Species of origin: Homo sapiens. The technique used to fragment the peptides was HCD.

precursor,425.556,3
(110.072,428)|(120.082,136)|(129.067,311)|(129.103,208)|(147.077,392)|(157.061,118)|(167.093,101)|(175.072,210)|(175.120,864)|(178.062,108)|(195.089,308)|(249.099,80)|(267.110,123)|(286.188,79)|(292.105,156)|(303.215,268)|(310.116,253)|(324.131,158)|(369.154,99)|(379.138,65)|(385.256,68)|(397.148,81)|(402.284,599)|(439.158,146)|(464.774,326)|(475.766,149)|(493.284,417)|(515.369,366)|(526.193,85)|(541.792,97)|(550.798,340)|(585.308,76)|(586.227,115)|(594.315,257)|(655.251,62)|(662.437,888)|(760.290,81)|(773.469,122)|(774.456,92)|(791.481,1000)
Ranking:
1) SSDGHEFIVKR | near certain
Modified residues: none; Monoisotopic mass: 1273.6415 Da; Share of listed intensity explained: 86%; Bond coverage: 10 of 10; Source protein: Elongin-C (ELOC, Q15369); Species: Homo sapiens; Neutral mass: 1273.646 Da
Annotation:
  175.120 y1
  303.215 y2
  402.284 y3
  515.369 y4
  662.437 y5
  791.481 y6
  464.774 y7^2
  493.284 y8^2
  550.798 y9^2
  594.315 y10^2
  175.072 b2
  760.290 b7
  286.188 y2-NH3
  385.256 y3-NH3
  773.469 y6-H2O
  774.456 y6-NH3
  541.792 y9-H2O^2
  585.308 y10-H2O^2
  157.061 b2-H2O
  147.077 a2
  167.093 internal GH-CO
  195.089 internal GH
  249.099 internal HE-H2O
  267.110 internal HE
  310.116 internal DGH
  324.131 internal GHE
  397.148 internal SDGH
  439.158 internal DGHE
  110.072 immonium H
  120.082 immonium F